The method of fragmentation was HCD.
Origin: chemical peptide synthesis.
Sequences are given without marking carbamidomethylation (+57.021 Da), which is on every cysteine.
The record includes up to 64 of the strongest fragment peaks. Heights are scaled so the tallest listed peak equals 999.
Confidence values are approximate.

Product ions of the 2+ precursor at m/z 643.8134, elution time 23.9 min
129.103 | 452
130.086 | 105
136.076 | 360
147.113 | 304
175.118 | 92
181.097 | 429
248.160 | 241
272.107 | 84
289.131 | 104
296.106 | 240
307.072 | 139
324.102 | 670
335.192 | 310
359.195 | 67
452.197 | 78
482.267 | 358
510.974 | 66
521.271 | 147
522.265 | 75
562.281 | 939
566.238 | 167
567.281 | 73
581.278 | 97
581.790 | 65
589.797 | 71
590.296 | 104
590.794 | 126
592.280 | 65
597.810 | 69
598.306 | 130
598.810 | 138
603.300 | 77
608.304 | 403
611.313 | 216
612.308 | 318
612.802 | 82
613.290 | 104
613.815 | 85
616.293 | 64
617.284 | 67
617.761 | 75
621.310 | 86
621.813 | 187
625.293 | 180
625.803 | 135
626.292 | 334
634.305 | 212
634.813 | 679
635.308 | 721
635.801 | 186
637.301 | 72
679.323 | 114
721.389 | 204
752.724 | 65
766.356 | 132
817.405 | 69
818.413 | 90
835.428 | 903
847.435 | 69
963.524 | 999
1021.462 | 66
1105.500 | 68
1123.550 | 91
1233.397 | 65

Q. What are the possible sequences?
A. YCKNLSWSTK
Certainty: 0.99
Could also be: nothing close

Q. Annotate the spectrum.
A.
m/z 147.113: y1
m/z 248.160: y2
m/z 335.192: y3
m/z 521.271: y4
m/z 608.304: y5
m/z 721.389: y6
m/z 835.428: y7
m/z 963.524: y8
m/z 482.267: y8^2
m/z 1123.550: y9
m/z 562.281: y9^2
m/z 324.102: b2
m/z 452.197: b3
m/z 566.238: b4
m/z 679.323: b5
m/z 766.356: b6
m/z 129.103: y1-H2O
m/z 130.086: y1-NH3
m/z 590.296: y5-H2O
m/z 1021.462: b8-H2O
m/z 296.106: a2
m/z 634.813: precursor-H2O^2
m/z 289.131: internal CK
m/z 136.076: imm(Y)

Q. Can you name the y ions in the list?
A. y1, y2, y3, y4, y5, y6, y7, y8 and y9.